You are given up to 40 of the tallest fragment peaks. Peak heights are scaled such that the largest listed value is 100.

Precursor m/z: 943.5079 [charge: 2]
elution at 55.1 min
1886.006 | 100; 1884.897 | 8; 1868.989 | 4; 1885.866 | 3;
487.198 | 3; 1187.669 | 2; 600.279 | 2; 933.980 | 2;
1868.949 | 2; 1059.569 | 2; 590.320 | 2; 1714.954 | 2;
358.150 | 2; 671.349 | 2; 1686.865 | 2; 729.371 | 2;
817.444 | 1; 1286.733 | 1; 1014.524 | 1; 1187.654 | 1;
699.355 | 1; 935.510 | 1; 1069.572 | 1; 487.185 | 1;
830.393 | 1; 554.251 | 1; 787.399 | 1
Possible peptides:
* NGWEIVKEINLLEGSGK - fairly high, 90%
Mods: none; Molecular formula: C84H136N22O27; Theoretical neutral mass: 1884.9945 Da; Error: +3.6 ppm; Share of listed intensity explained: 80%; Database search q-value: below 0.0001; Organism: Chryseobacterium nematophagum; Observed mass: 1885.001 Da; Order not fixed by the main ion series: N1-G2, E8-I9, N10-L11, L12-K17
Peak identities:
ion	m/z
b3	358.15
b4	487.20
y6	590.32
b5	600.28
a6	671.35
b6	699.36
y8	817.44
y10	1059.57
b9	1069.57
y11	1187.67
y12	1286.73
y15	1714.95
prec	1886.01

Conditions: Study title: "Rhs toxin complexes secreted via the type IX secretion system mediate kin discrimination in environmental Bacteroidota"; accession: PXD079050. organism=Chryseobacterium nematophagum. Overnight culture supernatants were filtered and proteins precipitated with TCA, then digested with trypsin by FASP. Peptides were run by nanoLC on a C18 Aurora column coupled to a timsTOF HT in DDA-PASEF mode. Conditions of this sample: material: culture supernatant (secreted proteins); time: overnight culture; extract: TCA precipitation. Protein digestion was performed with trypsin. Tandem mass spectra were obtained on timsTOF HT.